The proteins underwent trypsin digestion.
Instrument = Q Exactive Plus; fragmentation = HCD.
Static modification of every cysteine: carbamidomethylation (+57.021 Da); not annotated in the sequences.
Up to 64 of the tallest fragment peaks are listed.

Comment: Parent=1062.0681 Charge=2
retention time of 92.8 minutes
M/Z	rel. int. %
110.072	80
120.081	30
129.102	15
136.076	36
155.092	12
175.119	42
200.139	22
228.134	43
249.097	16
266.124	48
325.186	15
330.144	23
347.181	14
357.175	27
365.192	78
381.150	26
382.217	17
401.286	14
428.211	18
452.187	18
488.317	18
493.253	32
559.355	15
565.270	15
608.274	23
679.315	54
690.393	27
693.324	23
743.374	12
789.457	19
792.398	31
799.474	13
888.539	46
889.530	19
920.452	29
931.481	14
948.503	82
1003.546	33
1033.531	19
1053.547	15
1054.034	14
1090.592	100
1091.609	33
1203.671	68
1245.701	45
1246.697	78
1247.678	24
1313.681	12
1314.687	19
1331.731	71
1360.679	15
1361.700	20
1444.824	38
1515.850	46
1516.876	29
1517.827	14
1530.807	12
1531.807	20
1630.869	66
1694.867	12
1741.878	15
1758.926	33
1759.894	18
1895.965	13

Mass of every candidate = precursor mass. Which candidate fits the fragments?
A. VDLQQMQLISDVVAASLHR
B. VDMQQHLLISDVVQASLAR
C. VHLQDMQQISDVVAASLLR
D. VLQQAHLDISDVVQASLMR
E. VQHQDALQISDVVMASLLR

Option E, VQHQDALQISDVVMASLLR.

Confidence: very high, 99%
Peak assignments: 110.072 [immonium H], 175.119 [y1], 200.139 [a2], 228.134 [b2], 266.124 [int QH], 347.181 [b3-H2O], 365.192 [b3], 381.150 [int HQD], 401.286 [y3], 428.211 [int QDAL], 452.187 [int HQDA], 488.317 [y4], 493.253 [b4], 559.355 [y5], 608.274 [b5], 679.315 [b6], 690.393 [y6], 789.457 [y7], 792.398 [b7], 888.539 [y8], 920.452 [b8], 948.503 [y17++], 1003.546 [y9], 1033.531 [b9], 1053.547 [prec-NH3++], 1090.592 [y10], 1203.671 [y11], 1314.687 [y12-NH3], 1331.731 [y12], 1444.824 [y13], 1515.850 [y14], 1630.869 [y15], 1758.926 [y16], 1895.965 [y17]